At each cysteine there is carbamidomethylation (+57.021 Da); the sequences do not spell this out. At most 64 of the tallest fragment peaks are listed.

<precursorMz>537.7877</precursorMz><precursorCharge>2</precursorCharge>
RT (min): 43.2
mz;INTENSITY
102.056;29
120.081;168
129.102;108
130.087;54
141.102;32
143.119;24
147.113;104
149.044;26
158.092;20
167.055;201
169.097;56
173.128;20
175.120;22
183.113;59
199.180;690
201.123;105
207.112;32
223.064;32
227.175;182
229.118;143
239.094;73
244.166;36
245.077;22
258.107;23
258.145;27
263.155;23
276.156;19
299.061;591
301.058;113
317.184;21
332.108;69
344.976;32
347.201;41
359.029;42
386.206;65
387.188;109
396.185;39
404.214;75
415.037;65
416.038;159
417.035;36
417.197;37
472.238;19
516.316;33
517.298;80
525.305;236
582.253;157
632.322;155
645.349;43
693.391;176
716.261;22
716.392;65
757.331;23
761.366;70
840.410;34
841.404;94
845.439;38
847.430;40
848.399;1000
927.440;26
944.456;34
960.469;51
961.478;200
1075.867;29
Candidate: ILSEDIQEK (99%)
Modified residues: none
Chemical formula: C46H79N11O18
Calculated monoisotopic mass: 1073.5605 Da
Precursor mass error: +0.4 ppm
Explained intensity: 54%
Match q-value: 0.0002
Assignments: {"102.056": "immonium E", "129.102": "y1-18", "130.087": "y1-17", "147.113": "y1", "173.128": "int LS-28", "183.113": "int LS-18", "199.180": "a2", "201.123": "int LS", "227.175": "b2", "229.118": "int DI", "245.077": "int ED", "258.107": "int QE", "258.145": "y2-18", "276.156": "y2", "332.108": "int SED", "386.206": "y3-18", "387.188": "y3-17", "404.214": "y3", "472.238": "y8-18^2", "517.298": "y4", "632.322": "y5", "761.366": "y6", "848.399": "y7", "944.456": "y8-17", "961.478": "y8"}

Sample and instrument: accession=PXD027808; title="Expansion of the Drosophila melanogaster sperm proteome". This one is from Drosophila melanogaster. Experimental condition: strain: w1118; material: sperm from seminal vesicles; time: 7 days old; medium: cornmeal medium. The digest was prepared with trypsin. MS/MS acquired on Q Exactive.